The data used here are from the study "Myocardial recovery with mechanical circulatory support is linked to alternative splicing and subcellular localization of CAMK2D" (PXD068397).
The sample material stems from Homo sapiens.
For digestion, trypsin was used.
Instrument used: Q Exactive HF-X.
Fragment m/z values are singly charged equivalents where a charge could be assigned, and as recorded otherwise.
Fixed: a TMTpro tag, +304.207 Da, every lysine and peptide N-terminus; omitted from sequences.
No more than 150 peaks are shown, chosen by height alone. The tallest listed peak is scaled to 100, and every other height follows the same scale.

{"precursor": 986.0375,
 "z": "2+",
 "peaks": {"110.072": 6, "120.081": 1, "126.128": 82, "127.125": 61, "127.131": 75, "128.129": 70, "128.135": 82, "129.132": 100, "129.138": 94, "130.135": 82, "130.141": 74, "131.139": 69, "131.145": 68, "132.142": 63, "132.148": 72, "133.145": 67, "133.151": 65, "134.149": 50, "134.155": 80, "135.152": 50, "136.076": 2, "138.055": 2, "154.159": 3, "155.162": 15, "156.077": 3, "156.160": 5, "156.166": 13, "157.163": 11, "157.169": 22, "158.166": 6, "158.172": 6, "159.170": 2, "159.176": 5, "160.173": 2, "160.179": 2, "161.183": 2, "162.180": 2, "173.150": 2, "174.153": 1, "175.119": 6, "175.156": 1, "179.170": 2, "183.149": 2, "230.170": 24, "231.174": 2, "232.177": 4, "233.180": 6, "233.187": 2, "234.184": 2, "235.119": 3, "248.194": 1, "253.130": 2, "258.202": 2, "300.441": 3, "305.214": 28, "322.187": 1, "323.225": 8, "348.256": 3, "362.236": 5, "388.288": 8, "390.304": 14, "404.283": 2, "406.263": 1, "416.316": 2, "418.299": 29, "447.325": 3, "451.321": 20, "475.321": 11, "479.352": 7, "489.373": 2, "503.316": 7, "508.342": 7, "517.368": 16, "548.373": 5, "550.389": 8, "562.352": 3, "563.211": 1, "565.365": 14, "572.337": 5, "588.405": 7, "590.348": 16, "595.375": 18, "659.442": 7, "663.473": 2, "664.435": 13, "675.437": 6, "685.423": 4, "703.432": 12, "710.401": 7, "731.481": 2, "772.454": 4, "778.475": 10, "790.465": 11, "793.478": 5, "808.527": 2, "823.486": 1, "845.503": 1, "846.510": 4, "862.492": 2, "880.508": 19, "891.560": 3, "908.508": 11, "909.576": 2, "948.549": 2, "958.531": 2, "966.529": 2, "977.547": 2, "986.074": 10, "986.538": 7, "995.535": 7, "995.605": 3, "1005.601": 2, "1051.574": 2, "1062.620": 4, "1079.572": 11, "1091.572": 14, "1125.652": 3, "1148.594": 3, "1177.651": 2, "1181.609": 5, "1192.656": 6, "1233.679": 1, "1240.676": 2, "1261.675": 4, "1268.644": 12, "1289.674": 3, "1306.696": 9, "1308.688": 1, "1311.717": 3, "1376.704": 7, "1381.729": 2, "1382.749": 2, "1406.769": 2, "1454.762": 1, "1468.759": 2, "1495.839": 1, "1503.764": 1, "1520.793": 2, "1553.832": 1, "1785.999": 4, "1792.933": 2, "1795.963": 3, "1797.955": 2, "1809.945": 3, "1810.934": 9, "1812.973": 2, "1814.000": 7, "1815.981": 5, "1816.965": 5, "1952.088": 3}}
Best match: PTSISWDGLDSGK 0.99
Mods: only the fixed ones
Molecular formula: C75[13C]14H141N17[15N]4O28
Calculated monoisotopic mass: 1970.0606 Da
Explained intensity: 75%
Backbone bonds with an ion: 11 of 12
Protein match: Phosphatidylethanolamine-binding protein 1 (PEBP1, P30086)
Position in protein: 50-62
Organism: Homo sapiens
Precursor neutral mass: 1970.060 Da
Order not shown by the fragments: P1-T2
Ion assignments: reporter ion 129.132 | reporter ion 129.138 | reporter ion 126.128 | reporter ion 128.135 | reporter ion 130.135 | reporter ion 134.155 | reporter ion 127.131 | reporter ion 130.141 | reporter ion 132.148 | reporter ion 128.129 | reporter ion 131.139 | reporter ion 131.145 | reporter ion 133.145 | reporter ion 133.151 | reporter ion 132.142 | reporter ion 127.125 | reporter ion 134.149 | reporter ion 135.152 | intact tag 305.214 | y(1) 451.321 | y(6) 880.508 | y(3) 595.375 | b(3) 590.348 | b(7) 1091.572 | y(9) 1268.644 | b(4) 703.432 | a(2) 475.321 | b(5) 790.465 | b(2) 503.316 | y(2) 508.342 | y(4) 710.401 | b(10) 1376.704 | y(7) 995.535 | a(4) 675.437 | y(8) 1181.609 | b(3)-H2O 572.337 | b(4)-H2O 685.423 | b(9) 1261.675 | b(5)-H2O 772.454 | b(8) 1148.594 | a(3) 562.352 | b(6)-H2O 958.531 | y(11) 1468.759 | y(10) 1381.729 | y(6)-H2O 862.492 | y(5) 823.486 | a(9) 1233.679